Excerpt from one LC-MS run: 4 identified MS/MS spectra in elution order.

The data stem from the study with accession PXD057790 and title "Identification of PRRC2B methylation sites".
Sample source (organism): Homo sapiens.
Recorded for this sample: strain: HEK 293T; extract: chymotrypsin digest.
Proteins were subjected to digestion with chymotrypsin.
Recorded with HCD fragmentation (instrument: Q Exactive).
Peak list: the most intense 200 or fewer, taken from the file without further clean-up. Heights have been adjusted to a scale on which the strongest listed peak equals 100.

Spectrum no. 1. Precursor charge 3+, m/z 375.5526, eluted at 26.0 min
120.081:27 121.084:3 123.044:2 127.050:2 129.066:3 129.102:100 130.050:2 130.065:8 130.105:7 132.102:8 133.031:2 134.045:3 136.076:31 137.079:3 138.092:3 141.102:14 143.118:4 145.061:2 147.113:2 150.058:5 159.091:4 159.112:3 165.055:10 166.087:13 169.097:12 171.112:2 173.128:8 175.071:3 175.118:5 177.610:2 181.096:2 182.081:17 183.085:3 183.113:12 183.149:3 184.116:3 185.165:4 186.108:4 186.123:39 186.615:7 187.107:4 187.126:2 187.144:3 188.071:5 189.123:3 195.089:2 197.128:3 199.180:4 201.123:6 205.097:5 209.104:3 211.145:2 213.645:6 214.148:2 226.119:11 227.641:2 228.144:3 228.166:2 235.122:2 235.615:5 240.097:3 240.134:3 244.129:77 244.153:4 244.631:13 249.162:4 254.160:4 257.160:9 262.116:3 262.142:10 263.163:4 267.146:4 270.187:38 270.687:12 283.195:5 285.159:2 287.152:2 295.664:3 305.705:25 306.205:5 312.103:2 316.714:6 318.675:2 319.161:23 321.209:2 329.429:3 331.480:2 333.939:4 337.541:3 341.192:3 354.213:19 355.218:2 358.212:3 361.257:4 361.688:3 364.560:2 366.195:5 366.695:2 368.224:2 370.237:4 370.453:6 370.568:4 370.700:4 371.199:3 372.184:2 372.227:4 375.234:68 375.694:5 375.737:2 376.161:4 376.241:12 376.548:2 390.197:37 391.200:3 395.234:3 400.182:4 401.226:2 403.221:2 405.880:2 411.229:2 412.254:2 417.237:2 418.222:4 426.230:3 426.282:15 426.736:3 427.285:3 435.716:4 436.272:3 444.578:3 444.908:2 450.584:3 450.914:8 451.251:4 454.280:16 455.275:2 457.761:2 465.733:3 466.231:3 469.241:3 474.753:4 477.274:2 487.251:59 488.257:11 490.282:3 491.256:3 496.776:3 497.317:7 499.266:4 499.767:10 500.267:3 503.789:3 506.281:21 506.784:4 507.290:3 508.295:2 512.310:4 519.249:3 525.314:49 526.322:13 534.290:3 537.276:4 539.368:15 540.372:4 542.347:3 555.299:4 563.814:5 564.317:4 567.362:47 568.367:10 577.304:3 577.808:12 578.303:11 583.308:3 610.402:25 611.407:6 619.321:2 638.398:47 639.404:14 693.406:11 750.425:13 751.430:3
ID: LPRSLAPAGKD, 99%
Monoisotopic mass: 1123.6350 Da; Source protein: Pyrroline-5-carboxylate reductase 1, mitochondrial (PYCR1, P32322); Residues: 309-319
Matched peaks: 244.129: y(5)++; 487.251: y(5); 525.314: internal PRSLA; 638.398: b(6); 567.362: b(5); 390.197: y(4); 610.402: a(6); 319.161: y(3); 506.281: y(10)++; 354.213: internal PAGK; 454.280: b(4); 426.282: a(4); 539.368: a(5); 639.404: b(6) isotope; 526.322: internal PRSLA isotope; 244.631: y(5)++ isotope; 226.119: internal PAG; 488.257: y(5) isotope; 568.367: b(5) isotope; 262.142: y(2); 257.160: internal AGK; 611.407: a(6) isotope; 175.118: b(3)-H2O++; 235.615: y(5)-NH3++; 370.700: y(8)-H2O++; 506.784: y(10)++ isotope; 540.372: a(5) isotope; 240.134: internal APA; 391.200: y(4) isotope; 469.241: y(5)-H2O; 341.192: internal PRS; 395.234: b(8)-NH3++; 371.199: y(8)-H2O++ isotope; 183.149: a(2); 507.290: y(10)++ 2nd isotope; 134.045: y(1); 427.285: a(4) isotope; 227.641: b(4)++; 457.761: y(9)++; 235.122: y(5)-H2O++; 211.145: b(2); 355.218: internal PAGK isotope; 372.184: y(4)-H2O

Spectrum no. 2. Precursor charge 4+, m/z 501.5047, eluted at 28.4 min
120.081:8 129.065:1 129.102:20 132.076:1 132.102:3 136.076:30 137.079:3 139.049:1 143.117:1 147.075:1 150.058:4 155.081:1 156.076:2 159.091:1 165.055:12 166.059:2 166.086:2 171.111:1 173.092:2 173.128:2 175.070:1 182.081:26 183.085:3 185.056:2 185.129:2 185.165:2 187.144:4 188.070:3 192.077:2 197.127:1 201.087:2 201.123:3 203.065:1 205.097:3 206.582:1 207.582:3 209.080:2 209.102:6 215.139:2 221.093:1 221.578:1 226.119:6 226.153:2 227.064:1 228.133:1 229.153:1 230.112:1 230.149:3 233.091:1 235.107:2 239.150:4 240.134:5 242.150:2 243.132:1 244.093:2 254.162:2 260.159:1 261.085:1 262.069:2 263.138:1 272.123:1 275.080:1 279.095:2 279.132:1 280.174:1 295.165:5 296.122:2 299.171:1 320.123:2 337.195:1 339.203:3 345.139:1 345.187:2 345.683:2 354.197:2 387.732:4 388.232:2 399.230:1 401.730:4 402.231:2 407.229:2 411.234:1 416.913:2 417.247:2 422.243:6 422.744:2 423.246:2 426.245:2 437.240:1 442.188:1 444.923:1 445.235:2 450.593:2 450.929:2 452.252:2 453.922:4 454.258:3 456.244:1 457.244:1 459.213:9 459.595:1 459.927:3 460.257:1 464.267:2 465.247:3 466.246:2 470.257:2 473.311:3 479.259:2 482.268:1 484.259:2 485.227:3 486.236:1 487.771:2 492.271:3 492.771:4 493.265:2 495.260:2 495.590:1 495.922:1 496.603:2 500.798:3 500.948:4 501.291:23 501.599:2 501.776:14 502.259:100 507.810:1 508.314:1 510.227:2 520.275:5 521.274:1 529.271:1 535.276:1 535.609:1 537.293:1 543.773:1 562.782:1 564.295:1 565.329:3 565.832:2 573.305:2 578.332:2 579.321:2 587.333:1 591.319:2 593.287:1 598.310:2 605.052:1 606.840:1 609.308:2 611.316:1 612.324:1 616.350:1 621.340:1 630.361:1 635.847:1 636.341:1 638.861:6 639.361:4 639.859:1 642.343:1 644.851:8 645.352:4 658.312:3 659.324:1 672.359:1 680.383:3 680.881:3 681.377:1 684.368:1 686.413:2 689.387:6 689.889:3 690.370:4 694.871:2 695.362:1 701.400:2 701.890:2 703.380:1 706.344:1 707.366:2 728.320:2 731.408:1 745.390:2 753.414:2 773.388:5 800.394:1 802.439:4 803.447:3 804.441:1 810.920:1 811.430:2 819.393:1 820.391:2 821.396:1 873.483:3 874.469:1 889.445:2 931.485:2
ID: AHKHIVKTVDFTQDSNY, 99%
Monoisotopic mass: 2001.9908 Da; Source protein: Serine-threonine kinase receptor-associated protein (STRAP, Q9Y3F4); Residues: 98-114
Matched peaks: 136.076: immonium Y; 182.081: y(1); 120.081: immonium F; 638.861: b(11)++; 209.102: b(2); 689.387: b(12)++; 639.361: b(11)++ isotope; 680.383: b(12)-H2O++; 689.889: b(12)++ isotope; 137.079: immonium Y isotope; 565.329: b(10)++; 680.881: b(12)-H2O++ isotope; 183.085: y(1) isotope; 459.927: b(12)+++; 279.095: y(2)-NH3; 889.445: y(15)-NH3++; 686.413: b(6); 296.122: y(2); 753.414: b(13)++; 426.245: b(11)+++; 565.832: b(10)++ isotope; 456.244: b(4)-H2O; 639.859: b(11)++ 2nd isotope; 337.195: b(3); 508.314: b(9)++ isotope; 681.377: b(12)-H2O++ 2nd isotope; 460.257: b(12)+++ isotope; 810.920: b(14)++; 345.139: internal TQD; 507.810: b(9)++

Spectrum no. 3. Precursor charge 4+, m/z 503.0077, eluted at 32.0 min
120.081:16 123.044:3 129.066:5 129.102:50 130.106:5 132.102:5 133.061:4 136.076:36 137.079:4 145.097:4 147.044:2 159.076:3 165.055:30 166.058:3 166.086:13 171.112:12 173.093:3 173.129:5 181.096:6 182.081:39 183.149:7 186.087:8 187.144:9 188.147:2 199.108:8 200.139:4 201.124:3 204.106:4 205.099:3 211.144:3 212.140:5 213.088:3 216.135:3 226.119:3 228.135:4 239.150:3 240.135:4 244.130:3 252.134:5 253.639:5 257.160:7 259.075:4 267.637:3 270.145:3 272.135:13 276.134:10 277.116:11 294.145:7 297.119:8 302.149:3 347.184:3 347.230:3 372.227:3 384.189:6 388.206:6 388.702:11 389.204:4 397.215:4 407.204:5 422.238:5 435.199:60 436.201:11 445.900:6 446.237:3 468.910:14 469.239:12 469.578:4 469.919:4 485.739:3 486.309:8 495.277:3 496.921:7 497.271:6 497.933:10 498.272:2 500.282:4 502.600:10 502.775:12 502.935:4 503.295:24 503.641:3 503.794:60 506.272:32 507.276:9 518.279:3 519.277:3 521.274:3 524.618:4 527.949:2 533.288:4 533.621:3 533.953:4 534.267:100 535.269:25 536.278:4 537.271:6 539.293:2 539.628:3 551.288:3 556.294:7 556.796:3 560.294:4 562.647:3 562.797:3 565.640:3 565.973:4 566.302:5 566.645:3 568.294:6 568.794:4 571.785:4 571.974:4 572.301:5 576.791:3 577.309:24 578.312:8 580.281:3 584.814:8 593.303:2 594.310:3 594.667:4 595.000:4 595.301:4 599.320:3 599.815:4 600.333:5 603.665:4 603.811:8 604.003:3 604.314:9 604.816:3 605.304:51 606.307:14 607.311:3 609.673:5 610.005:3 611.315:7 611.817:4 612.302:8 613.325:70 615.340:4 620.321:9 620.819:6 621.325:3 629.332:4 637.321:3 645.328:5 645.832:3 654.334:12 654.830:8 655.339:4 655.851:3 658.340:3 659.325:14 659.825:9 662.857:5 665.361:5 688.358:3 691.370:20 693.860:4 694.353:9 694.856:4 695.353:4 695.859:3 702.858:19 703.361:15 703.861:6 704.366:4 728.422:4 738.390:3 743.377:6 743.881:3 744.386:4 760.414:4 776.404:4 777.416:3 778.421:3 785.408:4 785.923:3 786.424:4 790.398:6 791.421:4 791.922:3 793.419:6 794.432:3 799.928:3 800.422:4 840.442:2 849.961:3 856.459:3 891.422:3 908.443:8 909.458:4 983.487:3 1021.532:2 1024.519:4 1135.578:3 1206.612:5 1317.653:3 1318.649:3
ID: RDYVAPTANLDQKDKQF, 99%
Monoisotopic mass: 2008.0014 Da; Source protein: Staphylococcal nuclease domain-containing protein 1 (SND1, Q7KZF4); Residues: 327-343
Matched peaks: 534.267: b(4); 435.199: b(3); 605.304: b(5); 136.076: immonium Y; 506.272: a(4); 535.269: b(4) isotope; 577.309: a(5); 702.858: y(12)++; 120.081: immonium F; 703.361: y(12)++ isotope; 606.307: b(5) isotope; 468.910: y(12)+++; 166.086: y(1); 272.135: b(2); 654.334: y(11)++; 171.112: internal VA; 388.702: y(6)-NH3++; 277.116: y(2)-NH3; 436.201: b(3) isotope; 276.134: y(2)-H2O; 507.276: a(4) isotope; 694.353: y(12)-NH3++; 604.314: y(10)++ isotope; 186.087: internal AN; 612.302: internal PTANLD; 908.443: y(7); 603.811: y(10)++; 578.312: a(5) isotope; 199.108: internal PT; 654.830: y(11)++ isotope; 294.145: y(2); 257.160: internal QK; 497.271: internal PTANL; 384.189: internal PTAN; 703.861: y(12)++ 2nd isotope; 568.294: y(9)++; 181.096: internal PT-H2O; 537.271: y(4); 793.419: y(6); 388.206: y(6)-H2O++; 407.204: a(3); 252.134: internal APT-H2O; 645.328: y(11)-H2O++; 422.238: y(3); 665.361: y(5); 1206.612: y(10); 397.215: y(6)++; 595.301: y(10)-NH3++; 536.278: b(4) 2nd isotope; 695.353: y(12)-NH3++ 2nd isotope; 389.204: y(6)-NH3++ isotope; 694.856: y(12)-NH3++ isotope; 200.139: internal NL-CO; 500.282: internal QKDK; 693.860: y(12)-H2O++; 145.097: internal TA-CO; 228.135: internal NL; 776.404: y(6)-NH3; 137.079: immonium Y isotope; 704.366: y(12)++ 3rd isotope; 568.794: y(9)++ isotope; 695.859: y(12)-NH3++ 3rd isotope; 1135.578: y(9); 216.135: internal KD-CO; 551.288: b(10)++; 645.832: y(11)-H2O++ isotope; 270.145: internal APT; 891.422: y(7)-NH3; 604.816: y(10)++ 2nd isotope; 267.637: b(4)++; 244.130: internal KD; 173.093: internal TA; 607.311: b(5) 2nd isotope; 372.227: internal KDK; 485.739: b(9)-H2O++; 498.272: internal PTANL isotope; 1021.532: y(8)

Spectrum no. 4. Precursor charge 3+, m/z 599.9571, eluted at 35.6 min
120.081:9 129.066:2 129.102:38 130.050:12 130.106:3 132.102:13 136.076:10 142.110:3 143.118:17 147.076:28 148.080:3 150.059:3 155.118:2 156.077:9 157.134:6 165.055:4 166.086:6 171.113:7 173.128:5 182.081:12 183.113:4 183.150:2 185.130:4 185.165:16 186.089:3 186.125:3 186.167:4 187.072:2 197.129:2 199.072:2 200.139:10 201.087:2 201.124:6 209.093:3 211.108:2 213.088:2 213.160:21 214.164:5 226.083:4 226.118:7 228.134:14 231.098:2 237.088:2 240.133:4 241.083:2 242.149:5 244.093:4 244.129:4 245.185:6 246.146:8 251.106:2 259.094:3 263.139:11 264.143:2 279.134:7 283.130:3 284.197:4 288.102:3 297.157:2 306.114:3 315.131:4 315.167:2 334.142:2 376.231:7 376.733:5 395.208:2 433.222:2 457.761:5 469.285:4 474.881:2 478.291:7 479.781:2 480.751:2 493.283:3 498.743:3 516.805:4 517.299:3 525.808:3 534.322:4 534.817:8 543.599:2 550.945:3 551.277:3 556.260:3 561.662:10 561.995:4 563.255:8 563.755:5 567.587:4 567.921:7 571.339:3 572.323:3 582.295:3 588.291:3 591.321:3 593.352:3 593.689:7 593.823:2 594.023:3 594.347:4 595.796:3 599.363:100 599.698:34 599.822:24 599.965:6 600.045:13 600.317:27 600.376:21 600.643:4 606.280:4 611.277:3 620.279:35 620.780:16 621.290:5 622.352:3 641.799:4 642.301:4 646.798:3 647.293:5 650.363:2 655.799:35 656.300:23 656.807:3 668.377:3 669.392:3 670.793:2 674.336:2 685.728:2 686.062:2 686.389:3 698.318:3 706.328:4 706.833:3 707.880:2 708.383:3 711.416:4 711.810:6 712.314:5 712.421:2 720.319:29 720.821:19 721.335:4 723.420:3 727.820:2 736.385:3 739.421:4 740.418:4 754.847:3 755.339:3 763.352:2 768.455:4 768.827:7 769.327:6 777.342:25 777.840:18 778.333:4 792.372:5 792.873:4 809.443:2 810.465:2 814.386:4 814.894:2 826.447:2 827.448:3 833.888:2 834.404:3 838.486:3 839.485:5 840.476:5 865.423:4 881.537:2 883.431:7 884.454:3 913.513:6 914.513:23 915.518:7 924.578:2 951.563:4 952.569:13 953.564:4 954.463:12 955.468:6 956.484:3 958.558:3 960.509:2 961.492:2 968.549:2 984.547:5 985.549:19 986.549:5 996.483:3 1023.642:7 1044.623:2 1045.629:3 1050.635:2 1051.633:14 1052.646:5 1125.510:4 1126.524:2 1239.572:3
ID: VTGHARAGDMENAENIL, 99%
Monoisotopic mass: 1796.8475 Da; Source protein: Leucine-rich PPR motif-containing protein, mitochondrial (LRPPRC, P42704); Residues: 239-255
Matched peaks: 655.799: b(13)++; 620.279: b(12)++; 720.319: b(14)++; 777.342: b(15)++; 656.300: b(13)++ isotope; 720.821: b(14)++ isotope; 777.840: b(15)++ isotope; 620.780: b(12)++ isotope; 132.102: y(1); 563.255: b(11)++; 768.827: b(15)-NH3++; 245.185: y(2); 711.810: b(14)-NH3++; 769.327: b(15)-NH3++ isotope; 201.124: b(2); 712.314: b(14)-NH3++ isotope; 647.293: b(13)-NH3++; 563.755: b(11)++ isotope; 173.128: a(2); 1125.510: b(11); 183.113: b(2)-H2O; 244.093: internal AGD; 240.133: b(3)-H2O; 315.131: internal ENA; 865.423: b(9); 498.743: b(10)++; 656.807: b(13)++ 2nd isotope; 611.277: b(12)-H2O++; 646.798: b(13)-H2O++; 395.208: b(4); 433.222: b(9)++; 833.888: b(16)++